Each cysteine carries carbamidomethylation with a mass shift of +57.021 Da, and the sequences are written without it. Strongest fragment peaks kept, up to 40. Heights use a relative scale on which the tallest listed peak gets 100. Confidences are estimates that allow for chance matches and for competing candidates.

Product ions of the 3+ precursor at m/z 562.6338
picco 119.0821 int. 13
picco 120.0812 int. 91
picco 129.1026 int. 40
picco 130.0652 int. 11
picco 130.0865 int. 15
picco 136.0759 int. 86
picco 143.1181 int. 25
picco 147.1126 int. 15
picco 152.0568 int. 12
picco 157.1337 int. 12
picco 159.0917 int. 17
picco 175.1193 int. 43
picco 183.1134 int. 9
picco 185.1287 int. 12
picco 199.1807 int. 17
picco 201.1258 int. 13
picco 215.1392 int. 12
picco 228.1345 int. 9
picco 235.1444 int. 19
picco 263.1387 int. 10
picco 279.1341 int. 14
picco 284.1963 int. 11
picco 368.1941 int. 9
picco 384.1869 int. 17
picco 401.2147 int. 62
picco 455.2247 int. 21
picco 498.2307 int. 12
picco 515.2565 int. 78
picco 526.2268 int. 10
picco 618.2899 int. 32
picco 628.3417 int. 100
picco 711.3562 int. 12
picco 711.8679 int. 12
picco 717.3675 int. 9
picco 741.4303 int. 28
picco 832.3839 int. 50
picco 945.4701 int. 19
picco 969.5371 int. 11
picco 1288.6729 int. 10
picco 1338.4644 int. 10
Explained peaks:
  175.1193 y1
  401.2147 y3
  515.2565 y4
  628.3417 y5
  741.4303 y6
  969.5371 y8
  455.2247 b5
  618.2899 b6
  832.3839 b8
  945.4701 b9
  384.1869 y3-NH3
  498.2307 y4-NH3
  228.1345 a3
  235.1444 int(YV-CO)
  263.1387 int(YV)
  368.1941 int(PAAQ)
  136.0759 immonium Y
Best candidate: SPAAQYVDLLLNPER - high, 99%
Modifications: none
Chemical formula: C75H120N20O24
Precursor mass error: +0.7 ppm
Intensity explained: 60%
Bond coverage: 9 of 14
Source protein: ERO1-like protein beta (Ero1b, Q8R2E9)
Protein positions: 172-186
Species: Mus musculus
Precursor neutral mass: 1684.880 Da

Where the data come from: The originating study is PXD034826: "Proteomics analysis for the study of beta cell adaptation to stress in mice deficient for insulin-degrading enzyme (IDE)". The sample was obtained from Mus musculus. Experimental condition: strain: NOD; material: pancreatic islets. Cleavage enzyme: trypsin. For these measurements the instrument was timsTOF. Fragment peaks have been charge-reduced to 1+ wherever their charge could be determined.